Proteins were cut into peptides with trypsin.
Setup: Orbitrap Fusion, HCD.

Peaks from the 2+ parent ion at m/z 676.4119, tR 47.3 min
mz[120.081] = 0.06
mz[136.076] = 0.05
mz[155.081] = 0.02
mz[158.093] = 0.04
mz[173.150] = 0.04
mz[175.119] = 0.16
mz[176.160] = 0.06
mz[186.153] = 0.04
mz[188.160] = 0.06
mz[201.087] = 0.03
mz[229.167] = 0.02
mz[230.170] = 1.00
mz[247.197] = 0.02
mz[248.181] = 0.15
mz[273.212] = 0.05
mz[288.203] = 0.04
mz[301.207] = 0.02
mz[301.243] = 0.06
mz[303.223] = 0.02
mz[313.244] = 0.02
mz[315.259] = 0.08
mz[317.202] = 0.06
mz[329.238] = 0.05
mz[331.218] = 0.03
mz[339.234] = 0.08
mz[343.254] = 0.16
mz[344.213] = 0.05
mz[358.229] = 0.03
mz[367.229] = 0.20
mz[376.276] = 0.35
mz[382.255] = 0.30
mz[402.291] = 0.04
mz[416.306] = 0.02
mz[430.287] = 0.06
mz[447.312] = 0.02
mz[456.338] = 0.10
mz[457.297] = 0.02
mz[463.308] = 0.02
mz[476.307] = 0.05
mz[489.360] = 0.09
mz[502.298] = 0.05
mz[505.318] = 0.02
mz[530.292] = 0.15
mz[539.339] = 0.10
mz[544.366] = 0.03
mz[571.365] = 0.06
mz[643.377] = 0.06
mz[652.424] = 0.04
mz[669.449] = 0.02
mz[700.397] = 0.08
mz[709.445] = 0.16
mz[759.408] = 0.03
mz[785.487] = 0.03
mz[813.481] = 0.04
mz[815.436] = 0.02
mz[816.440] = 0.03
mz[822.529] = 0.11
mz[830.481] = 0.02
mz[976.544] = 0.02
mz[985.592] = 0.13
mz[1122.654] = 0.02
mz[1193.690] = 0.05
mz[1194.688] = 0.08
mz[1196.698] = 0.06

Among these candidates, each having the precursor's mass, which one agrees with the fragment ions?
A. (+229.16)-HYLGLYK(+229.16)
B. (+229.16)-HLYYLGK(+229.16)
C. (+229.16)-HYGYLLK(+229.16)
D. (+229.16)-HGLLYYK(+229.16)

A
Looking at matched b and y ions, we get 12 for A, 6 for B, 7 for C and 6 for D.

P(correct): 99%
Peak assignments: 136.08 [imm Y], 230.17 [tag ion], 339.23 [a1+], 367.23 [b1+], 376.28 [y1+], 502.30 [a2+], 530.29 [b2+], 539.34 [y2+], 643.38 [b3+], 652.42 [y3+], 700.40 [b4+], 709.45 [y4+], 785.49 [a5+], 813.48 [b5+], 822.53 [y5+], 976.54 [b6+], 985.59 [y6+]